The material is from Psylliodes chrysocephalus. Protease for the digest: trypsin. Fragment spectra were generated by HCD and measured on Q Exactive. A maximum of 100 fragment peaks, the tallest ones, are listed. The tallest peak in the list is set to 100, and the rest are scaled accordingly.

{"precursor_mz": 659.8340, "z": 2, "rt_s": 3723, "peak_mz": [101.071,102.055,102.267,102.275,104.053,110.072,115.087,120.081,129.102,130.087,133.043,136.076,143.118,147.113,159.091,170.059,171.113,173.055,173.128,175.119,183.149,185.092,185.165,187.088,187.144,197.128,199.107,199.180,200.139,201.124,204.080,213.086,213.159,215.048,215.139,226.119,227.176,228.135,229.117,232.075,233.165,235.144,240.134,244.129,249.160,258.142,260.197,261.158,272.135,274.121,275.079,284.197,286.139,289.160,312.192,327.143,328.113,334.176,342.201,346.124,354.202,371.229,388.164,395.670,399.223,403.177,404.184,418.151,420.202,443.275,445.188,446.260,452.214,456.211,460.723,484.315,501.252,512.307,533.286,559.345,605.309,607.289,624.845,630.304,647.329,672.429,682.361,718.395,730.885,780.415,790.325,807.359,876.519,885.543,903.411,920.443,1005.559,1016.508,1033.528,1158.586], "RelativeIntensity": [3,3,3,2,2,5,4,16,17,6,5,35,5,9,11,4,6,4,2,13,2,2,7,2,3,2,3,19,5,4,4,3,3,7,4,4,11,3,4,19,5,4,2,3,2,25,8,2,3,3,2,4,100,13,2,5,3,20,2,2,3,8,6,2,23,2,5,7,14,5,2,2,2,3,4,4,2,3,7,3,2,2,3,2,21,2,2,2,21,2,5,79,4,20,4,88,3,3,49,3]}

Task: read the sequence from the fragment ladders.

The precursor sits at m/z 659.8340 with charge 2+, so the neutral mass is 1317.653 Da.

We read the y series from the C-terminus, starting from water plus a proton (19.018):
y1 175.119: +156.101 = R
y2 289.160: +114.041 = N
y3 420.202: +131.042 = M
y4 533.286: +113.084 = L/I
y5 647.329: +114.043 = N
y6 807.359: +160.030 = C(+57.02)
y7 920.443: +113.084 = L/I
y8 1033.528: +113.085 = L/I
End of the y ladder to MH+: 285.13 = tentatively E + R, or V + W, order unknown

From the N-terminus, the b series, with one proton (1.007) as its origin:
b2 173.055: +172.048 = tentatively D + G, order unknown
b3 286.139: +113.084 = L/I
b4 399.223: +113.084 = L/I
b5 512.307: +113.084 = L/I

That gives [172.048]LLLC[+57.0215]NLMNR; these steps do not settle the rest. I and L are not distinguished.

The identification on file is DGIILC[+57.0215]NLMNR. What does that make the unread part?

172.048 Da is DG, whose residues add up to 172.048.
The whole peptide comes to 1317.653 Da, against 1317.653 measured.

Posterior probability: 99%
Assigned peaks:
| m/z | ion |
|---|---|
| 175.119 | y1 |
| 289.160 | y2 |
| 420.202 | y3 |
| 533.286 | y4 |
| 647.329 | y5 |
| 807.359 | y6 |
| 404.184 | y6 2+ |
| 920.443 | y7 |
| 460.723 | y7 2+ |
| 1033.528 | y8 |
| 173.055 | b2 |
| 286.139 | b3 |
| 399.223 | b4 |
| 512.307 | b5 |
| 272.135 | y2-NH3 |
| 403.177 | y3-NH3 |
| 630.304 | y5-NH3 |
| 790.325 | y6-NH3 |
| 395.670 | y6-NH3 2+ |
| 903.411 | y7-NH3 |
| 452.214 | y7-NH3 2+ |
| 1016.508 | y8-NH3 |
| 258.142 | a3 |
| 371.229 | a4 |
| 484.315 | a5 |
| 143.118 | internal GI-CO |
| 171.113 | internal GI |
| 199.180 | internal II-CO |
| 200.139 | internal NL-CO |
| 227.176 | internal II |
| 228.135 | internal NL |
| 274.121 | internal LC[+57.0215] |
| 275.079 | internal C[+57.0215]N |
| 284.197 | internal GII |
| 388.164 | internal LC[+57.0215]N |
| 501.252 | internal ILC[+57.0215]N |
| 104.053 | M immonium |
| 133.043 | C(cam) immonium |